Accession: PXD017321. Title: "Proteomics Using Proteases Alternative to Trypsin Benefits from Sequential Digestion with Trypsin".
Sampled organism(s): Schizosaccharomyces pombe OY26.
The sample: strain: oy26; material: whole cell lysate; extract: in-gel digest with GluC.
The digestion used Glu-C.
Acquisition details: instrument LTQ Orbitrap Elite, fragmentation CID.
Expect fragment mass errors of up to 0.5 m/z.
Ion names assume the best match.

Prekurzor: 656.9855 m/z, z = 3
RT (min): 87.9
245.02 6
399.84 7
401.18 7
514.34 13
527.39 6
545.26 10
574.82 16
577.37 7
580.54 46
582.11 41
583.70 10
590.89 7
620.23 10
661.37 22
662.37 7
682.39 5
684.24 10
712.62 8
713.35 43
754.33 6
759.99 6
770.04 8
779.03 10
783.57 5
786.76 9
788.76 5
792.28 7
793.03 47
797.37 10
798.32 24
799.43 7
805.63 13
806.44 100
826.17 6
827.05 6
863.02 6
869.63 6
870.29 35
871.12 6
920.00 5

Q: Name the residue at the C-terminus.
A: Glutamate, written E.

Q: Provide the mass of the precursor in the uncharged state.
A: 1967.935 Da [(m/z − 1.00728) × 3].

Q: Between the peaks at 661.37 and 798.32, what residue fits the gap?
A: A residue mass of 137.06, that of histidine (H), matches the observed gap of 136.95.

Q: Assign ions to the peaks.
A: 245.02 = y(2) +PE; 401.18 = y(3) +R; 514.34 = y(4) +L; 661.37 = y(5) +F; 798.32 = y(6) +H; 399.84 = y(6)^2; 582.11 = y(9)^2 +SNY; 805.63 = y(12)^2 +WFD; 870.29 = y(13)^2 +K; 580.54 = y(13)^3; 545.26 = b(4); 863.02 = b(13)^2; 577.37 = b(9)-H2O^2; 797.37 = y(12)-NH3^2 or y(12)-H2O^2; 662.37 = y(5) M+1; 799.43 = y(6) M+1

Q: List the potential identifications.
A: MVKWFDSNYHFLRPE
ID confidence: very high, 99%

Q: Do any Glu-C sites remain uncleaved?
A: Missed cleavages: none.

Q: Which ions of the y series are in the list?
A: y2, y3, y4, y5, y6, y9, y12 and y13.

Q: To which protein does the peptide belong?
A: Probable 5-methyltetrahydropteroyltriglutamate--homocysteine methyltransferase (met26, Q9UT19), residues 119 to 133.